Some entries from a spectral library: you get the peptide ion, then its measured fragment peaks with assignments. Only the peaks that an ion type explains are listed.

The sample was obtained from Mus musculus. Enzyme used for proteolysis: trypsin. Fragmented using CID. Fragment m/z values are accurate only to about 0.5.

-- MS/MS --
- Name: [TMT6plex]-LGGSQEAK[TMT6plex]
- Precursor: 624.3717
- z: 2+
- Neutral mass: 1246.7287
M/Z,I,ion
315.3,192,a1
343.3,310,b1
376.3,279,y1
377.1,17,y1 iso1
400.3,136,b2
447.3,659,y2
448.2,40,y2 iso1
457.2,107,b3
516.2,42,a4
544.2,124,b4
558.3,37,y3-H2O
576.3,175,y3
577.3,20,y3 iso1
615.4,810,parent-H2O 2+
672.2,130,b5
686.2,21,y4-H2O
687.2,34,y4-NH3
704.3,130,y4
773.4,102,y5-H2O or a6
791.4,146,y5
801.3,596,b6
802.3,77,b6 iso1
848.3,178,y6
849.2,23,y6 iso1
872.4,255,b7
905.4,999,y7
Probability: 99%

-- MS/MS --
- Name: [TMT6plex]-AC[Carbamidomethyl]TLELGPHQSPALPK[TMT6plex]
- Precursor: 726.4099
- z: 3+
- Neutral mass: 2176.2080
M/Z,I,ion
376.3,73,y1
473.4,298,y2
474.3,69,y2 iso1
586.4,38,y3
602.4,55,y9 2+
604.8,141,b9 2+
630.8,36,y10 2+
668.8,327,b10 2+
687.4,111,y11 2+
703.3,91,b11-H2O 2+
712.6,999,b11 2+
720.7,661,parent-H2O 3+
754.4,460,y5
755.4,157,y5 iso1
804.3,132,b5
805.3,63,b5 iso1
841.4,227,y6
842.5,92,y6 iso1
853.2,366,b14 2+
917.5,45,b6
969.5,46,y7
974.5,117,b7
975.4,64,b7 iso1
Probability: 99%